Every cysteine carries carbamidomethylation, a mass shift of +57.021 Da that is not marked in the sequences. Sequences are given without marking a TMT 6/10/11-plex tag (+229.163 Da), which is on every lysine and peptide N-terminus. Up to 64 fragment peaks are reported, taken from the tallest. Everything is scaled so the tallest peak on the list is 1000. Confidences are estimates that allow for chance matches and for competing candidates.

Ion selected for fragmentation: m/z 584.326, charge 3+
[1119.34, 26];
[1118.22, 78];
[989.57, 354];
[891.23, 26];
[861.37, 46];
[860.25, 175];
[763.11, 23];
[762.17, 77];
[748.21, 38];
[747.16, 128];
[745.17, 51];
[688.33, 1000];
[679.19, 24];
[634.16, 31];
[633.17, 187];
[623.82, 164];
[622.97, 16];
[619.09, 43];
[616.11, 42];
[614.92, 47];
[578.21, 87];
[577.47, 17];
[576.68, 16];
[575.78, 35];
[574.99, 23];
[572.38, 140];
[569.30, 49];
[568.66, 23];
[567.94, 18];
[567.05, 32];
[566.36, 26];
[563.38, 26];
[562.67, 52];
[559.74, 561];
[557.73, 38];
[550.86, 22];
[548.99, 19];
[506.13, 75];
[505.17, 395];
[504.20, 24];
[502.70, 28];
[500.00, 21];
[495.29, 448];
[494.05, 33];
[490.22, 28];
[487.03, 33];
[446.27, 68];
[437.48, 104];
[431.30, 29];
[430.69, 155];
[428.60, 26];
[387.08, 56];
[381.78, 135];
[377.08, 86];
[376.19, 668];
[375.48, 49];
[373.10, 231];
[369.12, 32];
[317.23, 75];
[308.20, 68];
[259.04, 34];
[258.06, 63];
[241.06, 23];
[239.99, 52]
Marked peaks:
* 376.19 = y1
* 381.78 = y4²⁺
* 430.69 = b5²⁺
* 437.48 = y5-H2O²⁺ or y5-NH3²⁺
* 446.27 = y5²⁺
* 490.22 = b2
* 495.29 = b6²⁺
* 502.70 = y6²⁺
* 505.17 = y2
* 506.13 = y2 iso1
* 559.74 = b7²⁺
* 578.21 = p-H2O³⁺
* 619.09 = b3
* 623.82 = b8²⁺
* 633.17 = y3
* 634.16 = y3 iso1
* 688.33 = b9²⁺
* 745.17 = y4-NH3
* 747.16 = b4
* 748.21 = b4 iso1
* 762.17 = y4
* 763.11 = y4 iso1
* 860.25 = b5
* 861.37 = b5 iso1
* 891.23 = y5
* 989.57 = b6
Call: FLEQLEEQEK (confidence 0.99)
Theoretical neutral mass: 1749.9555 Da
Matched intensity: 75%
Cleavages seen: 8 of 9
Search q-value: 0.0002
Protein's organism: Mus musculus
Measured neutral mass: 1749.956 Da

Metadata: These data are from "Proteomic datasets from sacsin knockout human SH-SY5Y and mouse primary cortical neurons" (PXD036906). Organism of origin: Mus musculus. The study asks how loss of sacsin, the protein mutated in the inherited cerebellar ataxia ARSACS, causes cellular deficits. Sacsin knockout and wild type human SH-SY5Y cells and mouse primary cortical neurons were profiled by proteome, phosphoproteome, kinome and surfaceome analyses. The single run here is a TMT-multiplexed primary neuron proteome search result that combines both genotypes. Enzymatic digestion was performed using trypsin. Fragment ions were generated by CID. The fragment scans are low resolution (about ±0.5 m/z).